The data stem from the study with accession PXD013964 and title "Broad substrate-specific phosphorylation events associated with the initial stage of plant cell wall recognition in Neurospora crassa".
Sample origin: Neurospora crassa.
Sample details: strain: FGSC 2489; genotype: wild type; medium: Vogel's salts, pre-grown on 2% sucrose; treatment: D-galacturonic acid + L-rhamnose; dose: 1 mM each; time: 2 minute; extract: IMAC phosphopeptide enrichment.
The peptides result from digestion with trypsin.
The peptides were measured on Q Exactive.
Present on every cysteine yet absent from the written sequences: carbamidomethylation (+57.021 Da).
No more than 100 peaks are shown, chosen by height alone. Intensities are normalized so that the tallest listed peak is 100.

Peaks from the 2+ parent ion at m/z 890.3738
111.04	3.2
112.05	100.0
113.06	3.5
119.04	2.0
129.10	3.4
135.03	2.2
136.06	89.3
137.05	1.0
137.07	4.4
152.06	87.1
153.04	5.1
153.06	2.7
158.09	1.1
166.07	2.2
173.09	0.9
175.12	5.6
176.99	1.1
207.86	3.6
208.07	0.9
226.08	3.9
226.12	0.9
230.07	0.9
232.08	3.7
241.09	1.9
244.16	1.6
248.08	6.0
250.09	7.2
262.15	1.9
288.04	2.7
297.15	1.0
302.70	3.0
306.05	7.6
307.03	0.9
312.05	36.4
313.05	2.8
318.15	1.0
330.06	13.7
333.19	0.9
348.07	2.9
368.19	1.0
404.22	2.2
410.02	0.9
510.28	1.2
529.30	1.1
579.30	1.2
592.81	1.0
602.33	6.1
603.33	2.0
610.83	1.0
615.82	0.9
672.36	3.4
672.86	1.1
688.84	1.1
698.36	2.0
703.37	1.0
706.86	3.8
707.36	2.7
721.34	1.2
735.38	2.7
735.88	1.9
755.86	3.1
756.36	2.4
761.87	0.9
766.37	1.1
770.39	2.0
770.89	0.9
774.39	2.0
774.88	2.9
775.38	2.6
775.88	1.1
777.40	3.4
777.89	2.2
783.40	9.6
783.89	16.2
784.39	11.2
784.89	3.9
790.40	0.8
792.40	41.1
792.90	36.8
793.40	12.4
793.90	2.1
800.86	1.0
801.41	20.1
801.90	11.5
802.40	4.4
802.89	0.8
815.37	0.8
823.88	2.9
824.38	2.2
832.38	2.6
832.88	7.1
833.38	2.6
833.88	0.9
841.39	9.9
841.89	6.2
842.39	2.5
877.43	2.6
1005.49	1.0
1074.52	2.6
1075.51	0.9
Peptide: NGS[Phospho]LRS[Phospho]QSSTPTAASR (confidence 0.85)
Chemical formula: C63H112N24O32P2 | Taxon: Neurospora crassa | Residues the ladder does not order: N1-S3, L4-S6, P11-T12
Matched peaks:
y1 +R	175.12
y2 +S	262.15
y3 +A	333.19
y4 +A	404.22
y6 +PT	602.33
y7 +T	703.37
y8 +S	790.40
y9 +S	877.43
y10 +Q	1005.49
y13²⁺ +LRS[Phospho]	721.34
y1-NH3	158.09
y11-H3PO4	1074.52
y13-H3PO4²⁺	672.36
y14-H3PO4²⁺	755.86
b3-H3PO4	241.09
b5-H3PO4	510.28
prec-H3PO4²⁺	841.39
y6+i	603.33
y13-H3PO4²⁺+i	672.86
y14-H3PO4²⁺+i	756.36
prec-H3PO4²⁺+i	841.89
prec-H3PO4²⁺+2i	842.39